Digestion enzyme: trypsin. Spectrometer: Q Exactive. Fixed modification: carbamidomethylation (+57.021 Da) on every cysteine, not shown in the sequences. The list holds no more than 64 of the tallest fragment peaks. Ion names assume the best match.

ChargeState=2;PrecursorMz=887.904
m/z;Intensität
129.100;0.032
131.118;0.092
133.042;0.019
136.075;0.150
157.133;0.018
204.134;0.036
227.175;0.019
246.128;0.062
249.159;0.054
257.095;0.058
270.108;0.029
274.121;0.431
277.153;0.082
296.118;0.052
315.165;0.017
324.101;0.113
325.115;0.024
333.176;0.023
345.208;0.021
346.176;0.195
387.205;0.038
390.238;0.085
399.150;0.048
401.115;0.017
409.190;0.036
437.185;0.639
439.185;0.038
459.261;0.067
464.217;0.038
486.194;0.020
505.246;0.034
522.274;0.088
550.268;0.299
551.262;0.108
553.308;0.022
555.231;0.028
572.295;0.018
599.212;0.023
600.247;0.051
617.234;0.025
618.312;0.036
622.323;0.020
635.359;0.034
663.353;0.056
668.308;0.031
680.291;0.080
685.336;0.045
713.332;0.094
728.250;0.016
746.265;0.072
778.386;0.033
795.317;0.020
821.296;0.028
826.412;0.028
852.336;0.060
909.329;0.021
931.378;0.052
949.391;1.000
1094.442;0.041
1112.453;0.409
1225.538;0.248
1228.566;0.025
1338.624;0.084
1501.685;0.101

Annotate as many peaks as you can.
y9	949.391
b3	437.185
b2	274.121
y10	1112.453
b4	550.268
y11	1225.538
imm. Y	136.075
CY internal	324.101
y13	1501.685
a4	522.274
YIL internal	390.238
y12	1338.624
YI internal	277.153
y6	680.291
a2	246.128
y8	852.336
b5	663.353
YI-CO internal	249.159
y9-H2O	931.378
PGDE internal	399.150
y10-H2O	1094.442
y4	464.217
a3	409.190
y2	204.134
a5	635.359
PGD internal	270.108
b6	826.412
y3	333.176
y7	795.317
imm. C(cam)	133.042
IL internal	227.175
y3-H2O	315.165

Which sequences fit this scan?
ICYILYPGDESMEGK (99%)

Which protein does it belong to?
Alpha-1,4 glucan phosphorylase (GSMUA_145150.1, A0A804IYT3, Musa acuminata), residues 336 to 350; number of other genes with the same peptide: 1.

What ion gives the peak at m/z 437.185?
m/z: 437.185 | Ion: b3 | Description: the first 3 residues (ICY), charge 1+

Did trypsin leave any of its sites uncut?
Count: 0.